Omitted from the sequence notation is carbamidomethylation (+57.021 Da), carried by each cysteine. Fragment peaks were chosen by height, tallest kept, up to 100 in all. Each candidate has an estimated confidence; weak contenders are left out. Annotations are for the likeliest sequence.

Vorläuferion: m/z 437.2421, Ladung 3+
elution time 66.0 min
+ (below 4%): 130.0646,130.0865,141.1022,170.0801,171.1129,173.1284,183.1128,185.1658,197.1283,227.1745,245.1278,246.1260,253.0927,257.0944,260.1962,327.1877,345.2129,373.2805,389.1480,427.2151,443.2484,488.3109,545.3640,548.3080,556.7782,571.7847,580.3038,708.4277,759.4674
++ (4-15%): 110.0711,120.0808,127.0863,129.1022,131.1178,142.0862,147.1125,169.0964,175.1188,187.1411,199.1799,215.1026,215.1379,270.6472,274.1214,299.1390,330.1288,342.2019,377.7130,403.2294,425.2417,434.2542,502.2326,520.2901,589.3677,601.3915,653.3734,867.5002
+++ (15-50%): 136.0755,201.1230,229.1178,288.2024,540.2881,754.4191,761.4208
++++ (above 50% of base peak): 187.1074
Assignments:
ion	m/z
y1 +R	175.12
y2 +L	288.20
y3 +D	403.23
y4 +H	540.29
y4²⁺	270.65
y5 +I	653.37
y5²⁺	327.19
y6 +T	754.42
y6²⁺	377.71
y7 +I	867.50
y7²⁺	434.25
y9²⁺ +DL	548.31
b2 +DV	215.10
b3 +D	330.13
a2	187.11
int. IT-H2O	197.13
int. LI-CO	199.18
int. DL-CO	201.12
int. IT	215.14
int. LI	227.17
int. DL	229.12
int. HD	253.09
int. DLI	342.20
int. DLIT	443.25
Imm-H	110.07
Peptide candidates:
1. DVDLITIHDLR, probability 0.99
Modifications: none
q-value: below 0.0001
Protein match: PCI domain-containing protein (100114055, A0A7M7G7B9)
Organism: Nasonia vitripennis
Observed mass: 1308.704 Da
Probably co-isolated: ICLDILK (2+, m/z 437.76): y1 147.11, y2 260.20, b2 274.12, y3 373.28, b4 502.23, y5 601.39, y6 761.42

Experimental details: The analysed material came from Nasonia vitripennis. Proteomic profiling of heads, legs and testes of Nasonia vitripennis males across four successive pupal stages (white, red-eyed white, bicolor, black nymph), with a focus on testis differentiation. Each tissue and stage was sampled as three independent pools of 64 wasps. Digestion enzyme: trypsin. Recorded on Q Exactive HF.